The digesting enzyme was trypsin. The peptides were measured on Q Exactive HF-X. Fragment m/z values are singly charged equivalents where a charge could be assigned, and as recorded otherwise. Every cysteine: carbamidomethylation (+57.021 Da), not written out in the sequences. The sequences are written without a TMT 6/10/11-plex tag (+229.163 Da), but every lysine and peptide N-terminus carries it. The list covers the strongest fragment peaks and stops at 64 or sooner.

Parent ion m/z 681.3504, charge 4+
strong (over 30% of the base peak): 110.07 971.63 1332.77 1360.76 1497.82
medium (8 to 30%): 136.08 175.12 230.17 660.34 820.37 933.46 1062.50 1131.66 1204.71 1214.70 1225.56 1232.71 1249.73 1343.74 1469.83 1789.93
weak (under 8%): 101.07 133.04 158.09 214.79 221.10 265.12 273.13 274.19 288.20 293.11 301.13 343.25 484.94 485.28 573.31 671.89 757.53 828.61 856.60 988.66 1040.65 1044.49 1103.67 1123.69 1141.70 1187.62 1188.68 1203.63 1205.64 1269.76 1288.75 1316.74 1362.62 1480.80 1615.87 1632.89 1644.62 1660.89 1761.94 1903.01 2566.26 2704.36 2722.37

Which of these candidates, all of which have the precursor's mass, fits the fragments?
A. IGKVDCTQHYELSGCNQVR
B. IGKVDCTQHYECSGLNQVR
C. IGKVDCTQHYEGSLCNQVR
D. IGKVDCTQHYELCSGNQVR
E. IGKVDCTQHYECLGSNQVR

D: IGKVDCTQHYELCSGNQVR.

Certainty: high
Labelled peaks: [(1360.76, "b8"), (110.07, "immonium H"), (971.63, "b5"), (1332.77, "a8"), (1497.82, "b9"), (1062.50, "y9"), (820.37, "y7"), (1469.83, "a9"), (1232.71, "b7"), (1789.93, "b11"), (933.46, "y8"), (1225.56, "y10"), (660.34, "y6"), (1343.74, "b8-17"), (1131.66, "b6"), (136.08, "immonium Y"), (175.12, "y1"), (1204.71, "a7"), (1214.70, "b7-18"), (230.17, "tag ion"), (1632.89, "a10"), (1660.89, "b10"), (573.31, "y5"), (856.60, "b4"), (2722.37, "p"), (757.53, "b3"), (1480.80, "b9-17"), (1044.49, "y9-18"), (671.89, "b8-18(2+)"), (1903.01, "b12"), (1761.94, "a11"), (101.07, "immonium Q"), (293.11, "internal-YE"), (301.13, "internal-HY"), (133.04, "immonium C(cam)"), (273.13, "internal-HY-28"), (1362.62, "y11"), (343.25, "b1"), (1103.67, "a6"), (265.12, "internal-YE-28"), (158.09, "y1-17"), (274.19, "y2"), (828.61, "a4")]